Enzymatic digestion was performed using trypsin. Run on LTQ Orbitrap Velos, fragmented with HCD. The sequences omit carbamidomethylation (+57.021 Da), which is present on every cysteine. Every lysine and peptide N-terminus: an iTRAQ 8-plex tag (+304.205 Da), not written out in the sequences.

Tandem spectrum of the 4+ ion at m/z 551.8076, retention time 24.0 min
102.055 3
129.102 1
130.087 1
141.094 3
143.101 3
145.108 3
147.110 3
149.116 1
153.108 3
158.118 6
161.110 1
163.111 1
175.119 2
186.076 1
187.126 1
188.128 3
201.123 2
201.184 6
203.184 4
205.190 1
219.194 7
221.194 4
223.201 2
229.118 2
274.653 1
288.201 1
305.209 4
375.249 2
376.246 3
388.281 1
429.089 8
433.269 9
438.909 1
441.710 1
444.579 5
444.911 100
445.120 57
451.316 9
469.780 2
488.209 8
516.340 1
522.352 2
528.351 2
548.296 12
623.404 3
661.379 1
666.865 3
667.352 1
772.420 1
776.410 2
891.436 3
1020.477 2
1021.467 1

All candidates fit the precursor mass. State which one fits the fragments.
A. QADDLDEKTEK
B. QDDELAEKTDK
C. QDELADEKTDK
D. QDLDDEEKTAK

D, namely QDLDDEEKTAK.

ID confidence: very high, 99%
Annotated peaks:
  451.316 y1 +K
  522.352 y2 +A
  623.404 y3 +T
  528.351 y4++ +K
  772.420 y8++
  433.269 b1 +Q
  548.296 b2 +D
  661.379 b3 +L
  776.410 b4 +D
  891.436 b5 +D
  1020.477 b6 +E
  102.055 immonium E
  305.209 intact tag
  1021.467 b6 iso1